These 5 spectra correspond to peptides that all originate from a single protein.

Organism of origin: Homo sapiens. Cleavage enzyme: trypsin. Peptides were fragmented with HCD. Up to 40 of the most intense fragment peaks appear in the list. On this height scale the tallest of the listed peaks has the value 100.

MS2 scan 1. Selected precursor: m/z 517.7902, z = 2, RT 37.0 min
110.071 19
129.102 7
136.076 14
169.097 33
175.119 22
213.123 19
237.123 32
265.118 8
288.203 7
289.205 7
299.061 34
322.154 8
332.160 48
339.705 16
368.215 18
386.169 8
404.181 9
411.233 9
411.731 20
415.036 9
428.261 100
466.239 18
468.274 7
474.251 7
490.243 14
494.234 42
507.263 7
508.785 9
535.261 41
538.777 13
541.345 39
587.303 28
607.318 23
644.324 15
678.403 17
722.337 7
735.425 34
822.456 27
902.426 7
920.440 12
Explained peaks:
175.119: y1
428.261: y4
541.345: y5
678.403: y6
339.705: y6++
735.425: y7
368.215: y7++
822.456: y8
411.731: y8++
468.274: y9++
213.123: b2
494.234: b5
607.318: b6
411.233: y4-NH3
466.239: a5
508.785: precursor-H2O++
110.071: immonium H
Peptide matches:
1) [Acetyl]-GLSGHLPGVR (0.99)

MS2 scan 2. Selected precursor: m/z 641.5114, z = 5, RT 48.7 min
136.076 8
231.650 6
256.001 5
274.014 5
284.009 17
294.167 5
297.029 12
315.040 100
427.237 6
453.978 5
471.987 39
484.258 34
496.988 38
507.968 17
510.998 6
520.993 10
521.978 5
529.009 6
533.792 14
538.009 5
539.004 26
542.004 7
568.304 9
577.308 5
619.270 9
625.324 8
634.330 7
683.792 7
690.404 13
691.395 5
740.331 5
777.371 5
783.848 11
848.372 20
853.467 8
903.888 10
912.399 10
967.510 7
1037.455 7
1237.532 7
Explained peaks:
777.371: y6
1037.455: y8
1237.532: y10
619.270: y10++
683.792: y11++
740.331: y12++
783.848: y13++
848.372: y14++
912.399: y15++
294.167: b2
690.404: b6
853.467: b7
427.237: b7++
967.510: b8
484.258: b8++
533.792: b9++
577.308: b10++
634.330: b11++
903.888: y15-NH3++
568.304: b10-H2O++
625.324: b11-H2O++
136.076: immonium Y
Peptide matches:
1) RHPVTVYNVSNLQESLEAEEMDEETKR (0.99)

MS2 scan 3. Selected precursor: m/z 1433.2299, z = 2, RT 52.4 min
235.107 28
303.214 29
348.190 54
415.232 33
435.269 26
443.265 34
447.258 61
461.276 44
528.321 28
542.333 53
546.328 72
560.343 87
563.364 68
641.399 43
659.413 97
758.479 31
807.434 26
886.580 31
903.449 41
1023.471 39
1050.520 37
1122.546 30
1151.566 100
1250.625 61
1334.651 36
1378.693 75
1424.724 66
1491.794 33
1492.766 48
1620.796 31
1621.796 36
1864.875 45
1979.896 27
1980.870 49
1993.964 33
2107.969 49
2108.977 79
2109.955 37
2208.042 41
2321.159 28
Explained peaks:
303.214: y2
563.364: y4
807.434: y6
1050.520: y8
1151.566: y9
1250.625: y10
1378.693: y11
2107.969: y17
546.328: b5
659.413: b6
758.479: b7
415.232: b4-H2O
528.321: b5-H2O
641.399: b6-H2O
1424.724: precursor-NH3++
235.107: int(SF)
348.190: int(SFL)
447.258: int(VSFL)
461.276: int(SFLL)
2108.977: y17 iso1
Peptide matches:
1) VVSFLLVDENEEIQVTNEEDFIRK (0.99)

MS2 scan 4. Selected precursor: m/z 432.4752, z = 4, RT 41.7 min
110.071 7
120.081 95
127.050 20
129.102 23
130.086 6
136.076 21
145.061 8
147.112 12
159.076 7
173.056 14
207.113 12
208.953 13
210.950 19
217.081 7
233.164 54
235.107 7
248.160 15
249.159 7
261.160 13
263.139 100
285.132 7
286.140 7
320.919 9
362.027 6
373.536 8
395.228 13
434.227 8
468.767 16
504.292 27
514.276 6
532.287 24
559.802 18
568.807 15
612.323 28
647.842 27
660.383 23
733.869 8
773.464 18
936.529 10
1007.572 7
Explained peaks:
147.112: y1
248.160: y2
395.228: y3
532.287: y4
660.383: y5
773.464: y6
936.529: y7
468.767: y7++
1007.572: y8
504.292: y8++
568.807: y9++
612.323: y10++
647.842: y11++
733.869: y13++
261.160: b2
129.102: y1-H2O
130.086: y1-NH3
514.276: y4-H2O
559.802: y9-H2O++
233.164: a2
145.061: int(GD-CO)
159.076: int(AS)
173.056: int(GD)
207.113: int(AY-CO)
217.081: int(SE)
235.107: int(AY)
285.132: int(HF)
286.140: int(LGD)
110.071: immonium H
120.081: immonium F
136.076: immonium Y
Peptide matches:
1) FLGDASEAYLKHFTK (0.99)

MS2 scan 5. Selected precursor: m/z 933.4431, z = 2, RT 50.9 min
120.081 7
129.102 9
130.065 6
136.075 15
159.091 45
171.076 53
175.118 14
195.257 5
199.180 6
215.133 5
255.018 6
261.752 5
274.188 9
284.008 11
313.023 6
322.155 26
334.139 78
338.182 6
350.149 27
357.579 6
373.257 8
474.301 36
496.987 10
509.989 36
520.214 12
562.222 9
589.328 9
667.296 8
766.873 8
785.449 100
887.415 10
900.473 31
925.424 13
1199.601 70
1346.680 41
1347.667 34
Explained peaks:
175.118: y1
274.188: y2
373.257: y3
474.301: y4
589.328: y5
785.449: y7
900.473: y8
1199.601: y11
1346.680: y12
766.873: y13++
171.076: b1
334.139: b2
520.214: b3
667.296: b4
322.155: int(YW-CO)
350.149: int(YW)
120.081: immonium F
136.075: immonium Y
159.091: immonium W
Peptide matches:
1) [Acetyl]-QYWFGNQDPVDTVVR (0.99)

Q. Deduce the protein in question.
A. Zinc finger FYVE domain-containing protein 1 (ZFYVE1, Q9HBF4).

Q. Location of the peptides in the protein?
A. GLSGHLPGVR (76-85), RHPVTVYNVSNLQESLEAEEMDEETKR (115-141), VVSFLLVDENEEIQVTNEEDFIRK (148-171), FLGDASEAYLKHFTK (279-293), QYWFGNQDPVDTVVR (522-536).

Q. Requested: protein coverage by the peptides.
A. 91 of 777 residues; coverage 12%.